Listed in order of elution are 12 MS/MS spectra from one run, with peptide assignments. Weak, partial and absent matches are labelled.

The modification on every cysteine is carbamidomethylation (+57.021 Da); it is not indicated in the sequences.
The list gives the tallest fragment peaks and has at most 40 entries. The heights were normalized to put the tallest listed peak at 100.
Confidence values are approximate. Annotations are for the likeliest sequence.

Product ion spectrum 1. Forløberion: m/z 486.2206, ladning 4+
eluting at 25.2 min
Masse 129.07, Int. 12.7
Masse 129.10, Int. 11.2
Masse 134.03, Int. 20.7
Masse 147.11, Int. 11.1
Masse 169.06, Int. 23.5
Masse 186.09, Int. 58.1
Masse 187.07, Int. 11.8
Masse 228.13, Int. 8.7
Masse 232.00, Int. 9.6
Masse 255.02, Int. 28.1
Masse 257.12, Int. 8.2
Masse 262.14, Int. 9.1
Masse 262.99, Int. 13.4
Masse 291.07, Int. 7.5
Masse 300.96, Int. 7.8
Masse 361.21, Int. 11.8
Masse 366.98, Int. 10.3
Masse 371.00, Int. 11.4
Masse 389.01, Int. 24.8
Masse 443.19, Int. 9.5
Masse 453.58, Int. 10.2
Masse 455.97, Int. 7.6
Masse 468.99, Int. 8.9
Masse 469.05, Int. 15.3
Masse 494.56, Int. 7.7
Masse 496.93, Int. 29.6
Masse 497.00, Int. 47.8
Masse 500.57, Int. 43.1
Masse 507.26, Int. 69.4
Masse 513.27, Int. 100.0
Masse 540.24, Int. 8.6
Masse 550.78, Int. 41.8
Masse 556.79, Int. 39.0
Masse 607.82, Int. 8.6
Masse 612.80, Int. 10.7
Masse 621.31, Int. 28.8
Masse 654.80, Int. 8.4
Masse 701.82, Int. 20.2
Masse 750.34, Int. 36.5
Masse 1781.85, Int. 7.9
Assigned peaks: 147.11 -> y1+, 262.14 -> y2+, 361.21 -> y3+, 507.26 -> y9++, 556.79 -> y10++, 621.31 -> y11++, 186.09 -> b2+, 257.12 -> b3+, 443.19 -> b5+, 540.24 -> b6+, 129.10 -> y1-H2O+, 612.80 -> y11-NH3++, 169.06 -> b2-NH3+
Suggested sequence: GQAGEPCEVGQSHKDVDK at M+1 (prob. 0.55) or GQAGEPCEVGQ(deam)SHKDVDK (prob. 0.35)
From protein: Protocadherin-12 (PCDH12, Q9NPG4)

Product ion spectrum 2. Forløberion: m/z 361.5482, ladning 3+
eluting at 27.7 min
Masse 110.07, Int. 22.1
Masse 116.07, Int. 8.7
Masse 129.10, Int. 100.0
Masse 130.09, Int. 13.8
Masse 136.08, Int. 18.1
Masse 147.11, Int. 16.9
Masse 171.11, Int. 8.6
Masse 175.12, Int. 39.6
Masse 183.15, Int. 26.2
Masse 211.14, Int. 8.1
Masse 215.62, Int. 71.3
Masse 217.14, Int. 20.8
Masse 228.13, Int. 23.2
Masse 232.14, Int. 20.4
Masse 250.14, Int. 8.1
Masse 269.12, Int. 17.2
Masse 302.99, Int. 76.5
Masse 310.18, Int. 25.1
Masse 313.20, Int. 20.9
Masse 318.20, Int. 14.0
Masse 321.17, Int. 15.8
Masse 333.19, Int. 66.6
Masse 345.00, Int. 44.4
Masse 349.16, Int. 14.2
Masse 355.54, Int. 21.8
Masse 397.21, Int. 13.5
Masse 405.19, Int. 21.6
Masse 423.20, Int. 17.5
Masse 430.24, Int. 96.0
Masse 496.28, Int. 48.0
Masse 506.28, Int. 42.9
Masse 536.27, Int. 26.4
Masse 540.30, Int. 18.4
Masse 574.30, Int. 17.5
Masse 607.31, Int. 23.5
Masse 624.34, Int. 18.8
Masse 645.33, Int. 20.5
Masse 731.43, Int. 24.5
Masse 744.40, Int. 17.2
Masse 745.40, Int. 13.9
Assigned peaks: 175.12 -> y1+, 232.14 -> y2+, 333.19 -> y3+, 430.24 -> y4+, 215.62 -> y4++, 574.30 -> y6+, 645.33 -> y7+, 744.40 -> y8+, 211.14 -> b2+, 250.14 -> y5-H2O++, 318.20 -> b7-H2O++, 183.15 -> a2+, 355.54 -> p-H2O+++, 228.13 -> internal VAG
Suggested sequence: PLKVAGSPTGR (prob. 0.99)
Error: -1.5 ppm; Matched intensity: 39%; Cleavages seen: 8 of 10; From protein: Protocadherin-12 (PCDH12, Q9NPG4)

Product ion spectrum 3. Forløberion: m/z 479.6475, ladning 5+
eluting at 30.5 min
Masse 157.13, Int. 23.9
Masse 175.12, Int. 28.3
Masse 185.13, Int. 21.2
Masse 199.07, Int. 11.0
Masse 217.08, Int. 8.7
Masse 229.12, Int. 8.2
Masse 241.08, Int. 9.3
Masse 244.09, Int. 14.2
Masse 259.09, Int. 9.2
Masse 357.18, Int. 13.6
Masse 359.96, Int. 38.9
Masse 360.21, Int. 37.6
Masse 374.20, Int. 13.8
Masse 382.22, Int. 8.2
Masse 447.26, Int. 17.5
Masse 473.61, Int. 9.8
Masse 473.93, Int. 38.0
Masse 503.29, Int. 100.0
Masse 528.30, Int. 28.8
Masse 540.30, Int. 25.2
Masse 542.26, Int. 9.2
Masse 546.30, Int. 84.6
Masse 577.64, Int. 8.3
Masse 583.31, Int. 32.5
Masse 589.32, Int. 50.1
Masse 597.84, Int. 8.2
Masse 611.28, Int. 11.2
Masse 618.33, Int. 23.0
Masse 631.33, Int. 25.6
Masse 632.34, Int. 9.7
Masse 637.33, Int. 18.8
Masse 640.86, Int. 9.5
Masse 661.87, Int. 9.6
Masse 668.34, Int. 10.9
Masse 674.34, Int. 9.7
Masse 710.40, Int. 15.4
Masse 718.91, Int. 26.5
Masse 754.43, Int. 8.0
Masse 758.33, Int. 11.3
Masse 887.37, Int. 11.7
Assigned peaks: 175.12 -> y1+, 528.30 -> y10++, 447.26 -> y12+++, 718.91 -> y13++, 754.43 -> y14++, 503.29 -> y14+++, 546.30 -> y15+++, 589.32 -> y16+++, 618.33 -> y17+++, 637.33 -> y18+++, 185.13 -> b2+, 357.18 -> b4+, 542.26 -> b6+, 758.33 -> b8+, 887.37 -> b9+, 597.84 -> y11-NH3++, 661.87 -> y12-NH3++, 710.40 -> y13-NH3++, 611.28 -> b7-H2O+, 157.13 -> a2+, 199.07 -> internal SE-H2O, 217.08 -> internal SE, 241.08 -> internal EE-H2O, 244.09 -> internal DQ, 259.09 -> internal EE, 382.22 -> internal PQR
Suggested sequence: LAGDQGSEEAPQRPPASSATLRR (prob. 0.99)
Error: -1.5 ppm; Matched intensity: 68%; Cleavages seen: 11 of 22; From protein: Protocadherin-12 (PCDH12, Q9NPG4)

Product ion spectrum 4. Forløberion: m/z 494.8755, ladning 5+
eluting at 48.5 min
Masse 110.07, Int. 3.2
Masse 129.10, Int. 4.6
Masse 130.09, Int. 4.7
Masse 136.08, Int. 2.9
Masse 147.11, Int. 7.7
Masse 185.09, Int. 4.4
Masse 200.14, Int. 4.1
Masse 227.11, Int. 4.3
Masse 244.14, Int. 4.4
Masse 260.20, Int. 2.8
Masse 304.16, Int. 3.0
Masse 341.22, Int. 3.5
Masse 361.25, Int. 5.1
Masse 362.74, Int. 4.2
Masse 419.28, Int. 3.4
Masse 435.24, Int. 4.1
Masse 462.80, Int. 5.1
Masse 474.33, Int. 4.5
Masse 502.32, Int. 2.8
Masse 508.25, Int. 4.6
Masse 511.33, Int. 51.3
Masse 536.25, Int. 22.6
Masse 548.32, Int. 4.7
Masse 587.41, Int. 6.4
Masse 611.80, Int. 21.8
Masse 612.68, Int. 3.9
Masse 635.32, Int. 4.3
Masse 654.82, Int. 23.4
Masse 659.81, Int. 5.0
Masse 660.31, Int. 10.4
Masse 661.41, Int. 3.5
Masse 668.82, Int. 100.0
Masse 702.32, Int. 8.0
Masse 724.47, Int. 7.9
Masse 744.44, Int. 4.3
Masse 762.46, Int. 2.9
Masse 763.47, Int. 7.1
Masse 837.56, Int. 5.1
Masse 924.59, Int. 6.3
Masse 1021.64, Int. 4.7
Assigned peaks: 147.11 -> y1+, 260.20 -> y2+, 361.25 -> y3+, 474.33 -> y4+, 587.41 -> y5+, 724.47 -> y6+, 362.74 -> y6++, 837.56 -> y7+, 419.28 -> y7++, 924.59 -> y8+, 462.80 -> y8++, 1021.64 -> y9+, 511.33 -> y9++, 341.22 -> y9+++, 612.68 -> y16+++, 244.14 -> b2+, 536.25 -> b4+, 635.32 -> b5+, 611.80 -> b10++, 668.82 -> b11++, 129.10 -> y1-H2O+, 130.09 -> y1-NH3+, 502.32 -> y9-H2O++, 227.11 -> b2-NH3+, 659.81 -> b11-H2O++, 660.31 -> b11-NH3++, 508.25 -> a4+, 185.09 -> internal PS, 435.24 -> internal PSLH, 548.32 -> internal PSLHL, 661.41 -> internal PSLHLI, 110.07 -> Imm-H, 136.08 -> Imm-Y
Suggested sequence: SRYEVSTRENNLPSLHLITIK (prob. 0.99)
Error: +2.9 ppm; Matched intensity: 86%; Cleavages seen: 14 of 20; From protein: Protocadherin-12 (PCDH12, Q9NPG4)

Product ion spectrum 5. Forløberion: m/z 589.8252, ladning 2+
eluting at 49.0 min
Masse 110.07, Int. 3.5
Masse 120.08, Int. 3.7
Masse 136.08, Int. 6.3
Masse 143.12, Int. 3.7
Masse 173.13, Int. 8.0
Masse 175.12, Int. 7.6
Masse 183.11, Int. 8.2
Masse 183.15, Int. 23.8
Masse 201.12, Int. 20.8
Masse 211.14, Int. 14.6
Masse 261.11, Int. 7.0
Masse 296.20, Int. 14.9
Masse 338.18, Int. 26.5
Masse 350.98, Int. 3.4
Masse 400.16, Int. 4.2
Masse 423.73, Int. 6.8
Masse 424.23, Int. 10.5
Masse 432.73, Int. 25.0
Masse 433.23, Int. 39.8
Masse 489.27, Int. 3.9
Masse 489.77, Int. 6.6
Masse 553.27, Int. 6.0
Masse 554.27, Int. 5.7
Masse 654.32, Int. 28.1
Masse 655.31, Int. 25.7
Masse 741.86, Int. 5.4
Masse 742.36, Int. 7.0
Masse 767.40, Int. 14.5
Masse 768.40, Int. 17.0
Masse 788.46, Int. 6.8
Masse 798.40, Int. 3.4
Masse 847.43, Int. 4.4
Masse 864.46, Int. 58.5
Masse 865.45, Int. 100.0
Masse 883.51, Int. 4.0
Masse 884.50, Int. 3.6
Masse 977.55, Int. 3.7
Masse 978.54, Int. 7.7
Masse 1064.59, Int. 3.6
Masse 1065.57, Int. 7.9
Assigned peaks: 175.12 -> y1+, 338.18 -> y2+, 554.27 -> y4+, 655.31 -> y5+, 768.40 -> y6+, 865.45 -> y7+, 433.23 -> y7++, 978.54 -> y8+, 489.77 -> y8++, 1065.57 -> y9+, 201.12 -> b2+, 847.43 -> y7-H2O+, 424.23 -> y7-H2O++, 183.11 -> b2-H2O+, 296.20 -> b3-H2O+, 173.13 -> a2+, 183.15 -> internal LP-CO, 211.14 -> internal LP, 136.08 -> Imm-Y
Suggested sequence: LSLPLTTN(deam)YR (prob. 0.99)
Error: +1.3 ppm; Matched intensity: 63%; Cleavages seen: 8 of 9; From protein: Protocadherin-12 (PCDH12, Q9NPG4)

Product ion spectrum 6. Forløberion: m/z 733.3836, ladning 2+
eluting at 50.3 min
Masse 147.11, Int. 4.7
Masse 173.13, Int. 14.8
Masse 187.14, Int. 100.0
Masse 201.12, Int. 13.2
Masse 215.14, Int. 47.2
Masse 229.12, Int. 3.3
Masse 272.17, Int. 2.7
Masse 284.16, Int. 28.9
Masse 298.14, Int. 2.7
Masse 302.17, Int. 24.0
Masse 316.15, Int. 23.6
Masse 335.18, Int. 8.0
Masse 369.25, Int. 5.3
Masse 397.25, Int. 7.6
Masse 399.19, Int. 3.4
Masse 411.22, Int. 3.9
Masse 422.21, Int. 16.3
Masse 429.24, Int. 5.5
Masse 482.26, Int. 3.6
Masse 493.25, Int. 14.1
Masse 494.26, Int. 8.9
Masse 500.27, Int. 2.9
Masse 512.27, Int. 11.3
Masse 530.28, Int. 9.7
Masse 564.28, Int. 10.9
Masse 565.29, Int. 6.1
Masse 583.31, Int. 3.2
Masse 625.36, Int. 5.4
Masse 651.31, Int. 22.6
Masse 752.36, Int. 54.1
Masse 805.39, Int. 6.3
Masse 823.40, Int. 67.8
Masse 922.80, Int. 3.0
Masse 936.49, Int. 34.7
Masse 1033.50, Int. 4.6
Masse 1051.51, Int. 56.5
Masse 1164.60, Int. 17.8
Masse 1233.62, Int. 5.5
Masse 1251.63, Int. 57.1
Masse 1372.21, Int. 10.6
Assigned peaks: 147.11 -> y1+, 335.18 -> y3+, 422.21 -> y4+, 493.25 -> y5+, 564.28 -> y6+, 651.31 -> y7+, 752.36 -> y8+, 823.40 -> y9+, 936.49 -> y10+, 1051.51 -> y11+, 1164.60 -> y12+, 1251.63 -> y13+, 215.14 -> b2+, 302.17 -> b3+, 530.28 -> b5+, 805.39 -> y9-H2O+, 1033.50 -> y11-H2O+, 1233.62 -> y13-H2O+, 284.16 -> b3-H2O+, 397.25 -> b4-H2O+, 512.27 -> b5-H2O+, 625.36 -> b6-H2O+, 187.14 -> a2+, 173.13 -> internal LS-CO, 201.12 -> internal LS, 229.12 -> internal LD, 298.14 -> internal SLD-H2O, 316.15 -> internal SLD, 429.24 -> internal LSLD
Suggested sequence: TLSLDLATSAASGMK (prob. 0.99)
Error: +2.2 ppm; Matched intensity: 93%; Cleavages seen: 12 of 14; From protein: Protocadherin-12 (PCDH12, Q9NPG4)

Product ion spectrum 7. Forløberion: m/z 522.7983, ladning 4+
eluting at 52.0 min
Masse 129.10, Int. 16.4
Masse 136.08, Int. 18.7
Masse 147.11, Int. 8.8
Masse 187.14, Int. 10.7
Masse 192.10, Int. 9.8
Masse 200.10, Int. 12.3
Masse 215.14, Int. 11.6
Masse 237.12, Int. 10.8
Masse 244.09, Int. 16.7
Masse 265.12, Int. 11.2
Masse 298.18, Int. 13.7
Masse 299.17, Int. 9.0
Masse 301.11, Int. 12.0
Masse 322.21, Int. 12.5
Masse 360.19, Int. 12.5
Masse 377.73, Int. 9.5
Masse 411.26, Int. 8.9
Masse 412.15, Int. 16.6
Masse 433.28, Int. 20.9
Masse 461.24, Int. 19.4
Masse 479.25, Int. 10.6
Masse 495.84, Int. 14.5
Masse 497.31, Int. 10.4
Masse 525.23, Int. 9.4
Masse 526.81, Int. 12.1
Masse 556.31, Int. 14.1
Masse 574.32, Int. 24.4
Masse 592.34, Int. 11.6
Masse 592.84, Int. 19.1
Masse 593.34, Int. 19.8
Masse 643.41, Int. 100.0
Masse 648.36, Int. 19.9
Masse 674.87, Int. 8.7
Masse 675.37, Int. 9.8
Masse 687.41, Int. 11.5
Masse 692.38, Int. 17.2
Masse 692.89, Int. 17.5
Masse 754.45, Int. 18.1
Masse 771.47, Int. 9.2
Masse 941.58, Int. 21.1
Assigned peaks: 147.11 -> y1+, 433.28 -> y4+, 643.41 -> y6+, 322.21 -> y6++, 771.47 -> y7+, 941.58 -> y9+, 592.84 -> y11++, 692.38 -> y13++, 265.12 -> b2+, 479.25 -> b4+, 592.34 -> b5+, 129.10 -> y1-H2O+, 754.45 -> y7-NH3+, 377.73 -> y7-NH3++, 526.81 -> y10-NH3++, 648.36 -> y12-NH3++, 360.19 -> b3-H2O+, 461.24 -> b4-H2O+, 574.32 -> b5-H2O+, 687.41 -> b6-H2O+, 237.12 -> a2+, 187.14 -> internal TL-CO, 200.10 -> internal AQ, 215.14 -> internal TL, 244.09 -> internal QD, 298.18 -> internal PLS, 299.17 -> internal QGL, 301.11 -> internal DQG, 497.31 -> internal PLSAK, 136.08 -> Imm-Y, 593.34 -> y11++ iso1, 692.89 -> y13++ iso1
Suggested sequence: YTLTLLAQDQGLQPLSAKK (prob. 0.99)
Error: +0.7 ppm; Matched intensity: 86%; Cleavages seen: 10 of 18; From protein: Protocadherin-12 (PCDH12, Q9NPG4)

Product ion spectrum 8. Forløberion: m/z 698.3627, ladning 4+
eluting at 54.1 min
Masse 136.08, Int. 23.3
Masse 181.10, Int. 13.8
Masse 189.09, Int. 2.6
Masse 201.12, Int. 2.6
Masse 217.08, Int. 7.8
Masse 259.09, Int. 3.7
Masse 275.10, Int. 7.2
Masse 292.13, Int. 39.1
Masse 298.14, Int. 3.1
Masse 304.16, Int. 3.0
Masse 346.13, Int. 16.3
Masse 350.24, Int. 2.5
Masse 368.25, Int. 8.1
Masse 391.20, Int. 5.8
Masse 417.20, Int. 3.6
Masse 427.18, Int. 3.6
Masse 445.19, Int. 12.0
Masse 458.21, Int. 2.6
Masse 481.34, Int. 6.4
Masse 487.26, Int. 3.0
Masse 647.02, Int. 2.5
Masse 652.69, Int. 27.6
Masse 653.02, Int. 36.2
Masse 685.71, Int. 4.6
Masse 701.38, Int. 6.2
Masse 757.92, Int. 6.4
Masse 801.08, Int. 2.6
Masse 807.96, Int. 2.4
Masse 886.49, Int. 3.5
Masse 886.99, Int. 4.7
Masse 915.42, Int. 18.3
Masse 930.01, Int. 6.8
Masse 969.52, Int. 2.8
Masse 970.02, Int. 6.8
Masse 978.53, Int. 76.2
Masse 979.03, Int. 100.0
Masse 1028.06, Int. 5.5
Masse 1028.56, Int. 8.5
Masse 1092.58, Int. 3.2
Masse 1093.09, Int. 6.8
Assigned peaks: 304.16 -> y2+, 701.38 -> y12++, 757.92 -> y13++, 886.49 -> y16++, 930.01 -> y17++, 978.53 -> y18++, 652.69 -> y18+++, 1028.06 -> y19++, 685.71 -> y19+++, 1092.58 -> y20++, 292.13 -> b2+, 391.20 -> b3+, 969.52 -> y18-H2O++, 970.02 -> y18-NH3++, 275.10 -> b2-NH3+, 915.42 -> b8-NH3+, 189.09 -> internal SE-CO, 201.12 -> internal TV, 217.08 -> internal SE, 259.09 -> internal EE, 346.13 -> internal SEE, 445.19 -> internal VSEE, 136.08 -> Imm-Y, 653.02 -> y18+++ iso1, 886.99 -> y16++ iso1, 979.03 -> y18++ iso1, 1028.56 -> y19++ iso1, 1093.09 -> y20++ iso1
Suggested sequence: YQVSEEVPSGTVIGKLSQELGREER (prob. 0.90)
Error: +0.8 ppm; Matched intensity: 89%; Cleavages seen: 10 of 24; From protein: Protocadherin-12 (PCDH12, Q9NPG4)

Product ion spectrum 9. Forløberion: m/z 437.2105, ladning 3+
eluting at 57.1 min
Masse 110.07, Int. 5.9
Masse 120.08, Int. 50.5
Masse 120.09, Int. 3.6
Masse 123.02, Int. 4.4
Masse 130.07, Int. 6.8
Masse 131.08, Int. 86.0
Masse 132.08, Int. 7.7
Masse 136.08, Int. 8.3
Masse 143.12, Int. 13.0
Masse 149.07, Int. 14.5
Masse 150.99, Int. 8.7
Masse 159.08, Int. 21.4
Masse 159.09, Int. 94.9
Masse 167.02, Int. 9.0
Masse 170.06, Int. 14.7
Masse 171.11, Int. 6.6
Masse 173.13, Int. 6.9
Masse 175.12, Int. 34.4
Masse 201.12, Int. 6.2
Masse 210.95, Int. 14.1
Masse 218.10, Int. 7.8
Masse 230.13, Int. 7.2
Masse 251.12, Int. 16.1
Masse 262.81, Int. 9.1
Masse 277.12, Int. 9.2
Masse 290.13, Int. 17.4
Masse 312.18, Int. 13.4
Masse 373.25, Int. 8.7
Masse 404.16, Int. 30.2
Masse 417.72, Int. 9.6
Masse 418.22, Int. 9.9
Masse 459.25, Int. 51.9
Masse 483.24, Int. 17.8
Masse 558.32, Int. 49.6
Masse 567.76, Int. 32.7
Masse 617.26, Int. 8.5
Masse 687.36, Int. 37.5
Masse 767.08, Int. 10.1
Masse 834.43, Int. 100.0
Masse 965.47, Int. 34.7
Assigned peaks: 175.12 -> y1+, 312.18 -> y2+, 459.25 -> y3+, 230.13 -> y3++, 558.32 -> y4+, 687.36 -> y5+, 834.43 -> y6+, 417.72 -> y6++, 965.47 -> y7+, 483.24 -> y7++, 159.08 -> b2+, 567.76 -> y8-NH3++, 131.08 -> a2+, 277.12 -> internal FE, 110.07 -> Imm-H, 120.08 -> Imm-F, 159.09 -> Imm-W, 418.22 -> y6++ iso1
Suggested sequence: SAWMFEVFHR (prob. 0.99)
Error: +1.8 ppm; Matched intensity: 74%; Cleavages seen: 8 of 9; From protein: Ectonucleoside triphosphate diphosphohydrolase 4 (ENTPD4, Q9Y227)

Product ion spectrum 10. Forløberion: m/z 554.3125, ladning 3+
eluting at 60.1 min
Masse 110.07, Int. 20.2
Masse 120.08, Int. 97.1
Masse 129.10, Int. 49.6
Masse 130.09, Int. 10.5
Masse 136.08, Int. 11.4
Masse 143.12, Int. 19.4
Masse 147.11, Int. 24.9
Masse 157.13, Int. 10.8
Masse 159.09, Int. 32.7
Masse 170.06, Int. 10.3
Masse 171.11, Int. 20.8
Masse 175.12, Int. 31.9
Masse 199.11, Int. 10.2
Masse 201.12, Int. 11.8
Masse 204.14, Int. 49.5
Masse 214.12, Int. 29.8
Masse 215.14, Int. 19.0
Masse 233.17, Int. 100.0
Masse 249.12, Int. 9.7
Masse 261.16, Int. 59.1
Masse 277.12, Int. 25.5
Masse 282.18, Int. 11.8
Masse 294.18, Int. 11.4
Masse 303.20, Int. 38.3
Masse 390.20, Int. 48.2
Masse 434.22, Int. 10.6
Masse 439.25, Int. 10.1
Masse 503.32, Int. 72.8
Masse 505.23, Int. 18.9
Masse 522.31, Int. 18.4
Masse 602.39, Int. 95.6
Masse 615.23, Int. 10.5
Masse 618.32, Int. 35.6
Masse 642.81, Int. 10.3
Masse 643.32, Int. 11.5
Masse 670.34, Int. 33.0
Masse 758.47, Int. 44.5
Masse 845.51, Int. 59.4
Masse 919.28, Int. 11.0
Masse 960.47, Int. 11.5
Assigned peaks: 147.11 -> y1+, 204.14 -> y2+, 303.20 -> y3+, 503.32 -> y5+, 602.39 -> y6+, 758.47 -> y8+, 845.51 -> y9+, 522.31 -> y11++, 261.16 -> b2+, 390.20 -> b3+, 618.32 -> b5+, 960.47 -> b9+, 129.10 -> y1-H2O+, 130.09 -> y1-NH3+, 233.17 -> a2+, 171.11 -> internal PT-CO, 199.11 -> internal PT, 201.12 -> internal SL, 249.12 -> internal FE-CO, 277.12 -> internal FE, 505.23 -> internal FEID, 120.08 -> Imm-F
Suggested sequence: LFEIDPTSGVVSLVGK (prob. 0.99)
Error: +4.4 ppm; Matched intensity: 75%; Cleavages seen: 11 of 15; From protein: Protocadherin-7 (PCDH7, O60245)

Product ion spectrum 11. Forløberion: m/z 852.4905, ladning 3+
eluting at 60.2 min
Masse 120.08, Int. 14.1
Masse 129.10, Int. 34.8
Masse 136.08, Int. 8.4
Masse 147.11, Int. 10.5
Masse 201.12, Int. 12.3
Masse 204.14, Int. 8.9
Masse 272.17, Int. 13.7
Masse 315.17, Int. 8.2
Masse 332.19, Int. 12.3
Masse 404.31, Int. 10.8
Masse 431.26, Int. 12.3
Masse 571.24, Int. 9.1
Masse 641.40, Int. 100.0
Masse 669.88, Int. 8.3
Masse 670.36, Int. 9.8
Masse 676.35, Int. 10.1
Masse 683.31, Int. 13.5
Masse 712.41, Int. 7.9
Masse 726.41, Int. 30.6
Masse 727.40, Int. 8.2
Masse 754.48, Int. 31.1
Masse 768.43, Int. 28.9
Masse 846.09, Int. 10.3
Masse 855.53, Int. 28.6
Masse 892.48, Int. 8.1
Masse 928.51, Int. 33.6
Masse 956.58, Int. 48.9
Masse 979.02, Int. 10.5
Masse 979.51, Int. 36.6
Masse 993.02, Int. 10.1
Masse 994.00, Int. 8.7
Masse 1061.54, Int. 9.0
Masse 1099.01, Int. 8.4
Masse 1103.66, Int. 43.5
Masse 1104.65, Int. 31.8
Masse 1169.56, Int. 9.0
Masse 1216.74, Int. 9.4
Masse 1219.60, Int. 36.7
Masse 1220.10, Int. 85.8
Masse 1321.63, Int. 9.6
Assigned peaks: 147.11 -> y1+, 204.14 -> y2+, 332.19 -> y3+, 431.26 -> y4+, 641.40 -> y6+, 754.48 -> y7+, 855.53 -> y8+, 956.58 -> y9+, 1103.66 -> y10+, 1216.74 -> y11+, 669.88 -> b12++, 726.41 -> b13++, 129.10 -> y1-H2O+, 315.17 -> y3-NH3+, 120.08 -> b2-H2O++, 1104.65 -> b10-H2O+, 892.48 -> b16-NH3++
Suggested sequence: KQEIEKPVAVSELFTTLPIVQGK at M+1 (prob. 0.90)
Matched intensity: 52%; Cleavages seen: 10 of 22; From protein: Ribonuclease P protein subunit p30 (RPP30, P78346)

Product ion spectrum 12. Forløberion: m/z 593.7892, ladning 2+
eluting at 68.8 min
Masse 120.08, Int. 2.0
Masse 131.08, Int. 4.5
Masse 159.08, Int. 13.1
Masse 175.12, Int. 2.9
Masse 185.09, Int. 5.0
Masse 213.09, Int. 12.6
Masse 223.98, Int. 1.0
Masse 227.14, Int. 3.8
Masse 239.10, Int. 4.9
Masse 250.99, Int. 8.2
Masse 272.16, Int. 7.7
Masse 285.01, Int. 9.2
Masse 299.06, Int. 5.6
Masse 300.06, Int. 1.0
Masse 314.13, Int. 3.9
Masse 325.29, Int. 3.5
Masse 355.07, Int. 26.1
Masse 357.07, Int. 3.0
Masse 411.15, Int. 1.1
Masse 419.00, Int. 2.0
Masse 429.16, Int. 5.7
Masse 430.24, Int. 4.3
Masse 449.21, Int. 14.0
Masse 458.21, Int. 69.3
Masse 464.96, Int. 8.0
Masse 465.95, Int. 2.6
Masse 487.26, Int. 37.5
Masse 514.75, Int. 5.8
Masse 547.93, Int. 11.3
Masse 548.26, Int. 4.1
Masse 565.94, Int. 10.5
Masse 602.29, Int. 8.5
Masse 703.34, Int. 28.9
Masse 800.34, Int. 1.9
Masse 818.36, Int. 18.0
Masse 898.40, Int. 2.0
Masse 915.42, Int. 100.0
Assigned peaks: 175.12 -> y1+, 430.24 -> y4+, 487.26 -> y5+, 602.29 -> y6+, 703.34 -> y7+, 818.36 -> y8+, 915.42 -> y9+, 458.21 -> y9++, 514.75 -> y10++, 159.08 -> b2+, 272.16 -> b3+, 898.40 -> y9-NH3+, 449.21 -> y9-H2O++, 131.08 -> a2+, 185.09 -> internal PS, 213.09 -> internal PD, 314.13 -> internal PDT, 429.16 -> internal PDTD
Suggested sequence: SAIPDTDGPSAR (prob. 0.99)
Error: +1.1 ppm; Matched intensity: 76%; Cleavages seen: 8 of 11; From protein: Protocadherin-12 (PCDH12, Q9NPG4)

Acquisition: The material is from Homo sapiens. The protein sample was treated with trypsin for digestion. Fragmentation used: HCD.